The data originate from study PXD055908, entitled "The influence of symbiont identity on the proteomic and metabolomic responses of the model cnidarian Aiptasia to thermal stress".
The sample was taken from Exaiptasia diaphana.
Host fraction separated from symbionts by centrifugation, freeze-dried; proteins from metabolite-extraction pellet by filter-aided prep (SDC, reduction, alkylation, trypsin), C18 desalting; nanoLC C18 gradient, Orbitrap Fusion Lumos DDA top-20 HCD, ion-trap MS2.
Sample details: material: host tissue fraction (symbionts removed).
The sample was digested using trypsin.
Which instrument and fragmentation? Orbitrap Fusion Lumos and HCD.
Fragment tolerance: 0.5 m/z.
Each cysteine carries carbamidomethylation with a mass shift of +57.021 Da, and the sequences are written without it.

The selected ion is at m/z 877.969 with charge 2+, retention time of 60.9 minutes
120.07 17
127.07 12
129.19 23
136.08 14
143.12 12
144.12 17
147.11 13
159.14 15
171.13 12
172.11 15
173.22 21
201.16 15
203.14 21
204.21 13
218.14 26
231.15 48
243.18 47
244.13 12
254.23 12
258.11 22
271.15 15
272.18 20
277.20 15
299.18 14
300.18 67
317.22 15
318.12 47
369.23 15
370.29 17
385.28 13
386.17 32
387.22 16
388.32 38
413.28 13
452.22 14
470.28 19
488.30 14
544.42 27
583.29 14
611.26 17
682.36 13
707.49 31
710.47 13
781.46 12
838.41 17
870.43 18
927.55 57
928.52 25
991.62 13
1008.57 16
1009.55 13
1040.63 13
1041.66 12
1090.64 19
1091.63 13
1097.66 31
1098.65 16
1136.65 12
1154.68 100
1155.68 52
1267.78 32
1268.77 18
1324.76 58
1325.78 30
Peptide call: TESIGLGGLGYYGVAVAK
Probability: 99%
Not ruled out: none in contention
Chemical formula: C80H127N19O25 | Matched intensity: 63% | Backbone bonds with an ion: 15 of 17 | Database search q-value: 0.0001 | Precursor neutral mass: 1753.923 Da | Residues whose order the peaks leave open: T1-E2, G13-V14
Fragment matches:
120.07 17 ?
127.07 12 ?
129.19 23 y1-H2O
136.08 14 immonium Y
143.12 12 ?
144.12 17 ?
147.11 13 y1
159.14 15 ?
171.13 12 ?
172.11 15 ?
173.22 21 ?
201.16 15 y2-NH3
203.14 21 a2
204.21 13 ?
218.14 26 y2
231.15 48 b2
243.18 47 ?
244.13 12 ?
254.23 12 ?
258.11 22 ?
271.15 15 ?
272.18 20 ?
277.20 15 ?
299.18 14 y3-H2O
300.18 67 b3-H2O
317.22 15 y3
318.12 47 b3
369.23 15 ?
370.29 17 y4-H2O
385.28 13 ?
386.17 32 ?
387.22 16 ?
388.32 38 y4
413.28 13 b4-H2O
452.22 14 ?
470.28 19 b5-H2O
488.30 14 b5
544.42 27 y6
583.29 14 b6-H2O
611.26 17 ?
682.36 13 ?
707.49 31 y7
710.47 13 ?
781.46 12 ?
838.41 17 ?
870.43 18 y8
927.55 57 y9
928.52 25 y9 isotope
991.62 13 ?
1008.57 16 ?
1009.55 13 ?
1040.63 13 y10
1041.66 12 ?
1090.64 19 ?
1091.63 13 ?
1097.66 31 y11
1098.65 16 y11 isotope
1136.65 12 y12-H2O
1154.68 100 y12
1155.68 52 y12 isotope
1267.78 32 y13
1268.77 18 ?
1324.76 58 y14
1325.78 30 y14 isotope